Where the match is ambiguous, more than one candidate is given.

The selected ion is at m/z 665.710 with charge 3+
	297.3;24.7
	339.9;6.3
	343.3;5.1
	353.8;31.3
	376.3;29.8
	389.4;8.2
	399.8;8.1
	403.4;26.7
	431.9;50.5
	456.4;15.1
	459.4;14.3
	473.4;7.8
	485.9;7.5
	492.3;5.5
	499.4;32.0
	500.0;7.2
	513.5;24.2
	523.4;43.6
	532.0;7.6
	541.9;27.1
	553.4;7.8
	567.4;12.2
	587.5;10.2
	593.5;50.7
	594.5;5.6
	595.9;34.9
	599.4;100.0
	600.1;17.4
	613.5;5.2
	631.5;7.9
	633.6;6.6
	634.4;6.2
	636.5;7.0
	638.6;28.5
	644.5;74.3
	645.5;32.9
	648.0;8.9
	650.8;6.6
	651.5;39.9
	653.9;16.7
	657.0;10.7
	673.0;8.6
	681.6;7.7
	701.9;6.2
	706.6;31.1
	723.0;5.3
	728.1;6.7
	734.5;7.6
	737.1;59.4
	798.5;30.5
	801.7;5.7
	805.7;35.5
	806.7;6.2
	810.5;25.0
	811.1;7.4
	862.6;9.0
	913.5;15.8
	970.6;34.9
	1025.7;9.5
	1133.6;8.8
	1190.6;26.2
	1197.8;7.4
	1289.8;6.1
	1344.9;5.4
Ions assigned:
376.3 y1
523.4 y2
651.5 y3
798.5 y4
399.8 y4²⁺
913.5 y5
970.6 y6
485.9 y6²⁺
1133.6 y7
567.4 y7²⁺
1190.6 y8
595.9 y8²⁺
1289.8 y9
701.9 y10²⁺
343.3 b1
456.4 b2
593.5 b3
297.3 b3²⁺
706.6 b4
353.8 b4²⁺
805.7 b5
403.4 b5²⁺
862.6 b6
431.9 b6²⁺
1025.7 b7
513.5 b7²⁺
541.9 b8²⁺
1197.8 b9
599.4 b9²⁺
1344.9 b10
673.0 b10²⁺
737.1 b11²⁺
810.5 b12²⁺
636.5 y9-H2O²⁺
728.1 b11-H2O²⁺
594.5 b3+i
806.7 b5+i
Proposed sequence: (+229.16)-LLHIVGYGDFQM(+15.99)K(+229.16)
ID confidence: firm
PTMs: a TMT 6/10/11-plex tag on the N-terminus, oxidation on M12 and a TMT 6/10/11-plex tag on K13 | Theoretical neutral mass: 1994.1065 Da | Cleavages seen: 12 of 12 | Protein: Pre-rRNA-processing protein TSR1 homolog (TSR1, Q2NL82) | Protein's organism: Homo sapiens | Neutral mass: 1994.108 Da

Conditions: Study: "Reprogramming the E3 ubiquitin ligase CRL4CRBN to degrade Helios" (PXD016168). Material from Homo sapiens was analysed. Recorded for this sample: run type: fraction series; strain: Jurkat; material: cells; health: T-cell acute lymphoblastic leukemia cell line; time: 4 hours; tmt channels: vehicle (DMSO) x3, ALV1 1 µM, ALV2 1 µM; fraction: 19. Cleavage enzyme: trypsin. For these measurements the instrument was Orbitrap Fusion Lumos and fragmentation was done by CID. Low-resolution MS/MS; allow 0.5 m/z on fragment masses.